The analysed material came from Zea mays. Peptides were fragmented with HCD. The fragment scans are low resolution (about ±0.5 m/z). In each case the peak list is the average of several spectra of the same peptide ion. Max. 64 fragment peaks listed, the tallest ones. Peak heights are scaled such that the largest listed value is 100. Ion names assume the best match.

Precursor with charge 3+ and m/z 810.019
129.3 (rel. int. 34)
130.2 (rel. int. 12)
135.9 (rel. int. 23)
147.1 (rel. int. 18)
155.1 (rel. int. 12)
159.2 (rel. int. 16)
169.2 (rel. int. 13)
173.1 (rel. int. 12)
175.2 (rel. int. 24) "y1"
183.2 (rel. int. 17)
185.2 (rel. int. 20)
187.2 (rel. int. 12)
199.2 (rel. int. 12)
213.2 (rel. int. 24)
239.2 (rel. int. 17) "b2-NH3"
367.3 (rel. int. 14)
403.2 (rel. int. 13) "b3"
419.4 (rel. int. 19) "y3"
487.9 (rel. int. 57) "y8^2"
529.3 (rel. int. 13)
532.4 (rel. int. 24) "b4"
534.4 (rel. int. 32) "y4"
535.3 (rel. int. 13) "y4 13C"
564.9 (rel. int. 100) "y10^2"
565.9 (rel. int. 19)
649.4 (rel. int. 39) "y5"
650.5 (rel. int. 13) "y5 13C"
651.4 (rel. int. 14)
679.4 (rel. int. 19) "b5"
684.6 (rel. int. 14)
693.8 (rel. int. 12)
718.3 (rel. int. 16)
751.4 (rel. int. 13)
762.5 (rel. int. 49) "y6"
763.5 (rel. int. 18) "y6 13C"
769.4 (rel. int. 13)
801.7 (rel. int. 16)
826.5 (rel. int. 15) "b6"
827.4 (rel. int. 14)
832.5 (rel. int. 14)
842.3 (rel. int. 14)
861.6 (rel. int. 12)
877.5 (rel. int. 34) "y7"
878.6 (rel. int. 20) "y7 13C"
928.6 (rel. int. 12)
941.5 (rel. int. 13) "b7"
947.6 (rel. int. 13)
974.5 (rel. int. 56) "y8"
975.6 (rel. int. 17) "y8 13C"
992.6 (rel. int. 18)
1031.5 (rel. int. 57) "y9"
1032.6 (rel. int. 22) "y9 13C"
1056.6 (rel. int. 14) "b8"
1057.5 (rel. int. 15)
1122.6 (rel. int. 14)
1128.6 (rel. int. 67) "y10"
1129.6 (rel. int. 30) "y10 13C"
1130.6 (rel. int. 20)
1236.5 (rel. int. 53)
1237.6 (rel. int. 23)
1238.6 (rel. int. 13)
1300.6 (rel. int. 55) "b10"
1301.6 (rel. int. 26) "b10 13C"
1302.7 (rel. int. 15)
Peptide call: VRFEFM[+15.9949]DDEDPGPDLDDLMR
Match probability: 99%
Modifications: oxidation on M6
Explained intensity: 58%
Residues whose order the peaks leave open: V1-F3, E9-D10, L18-M19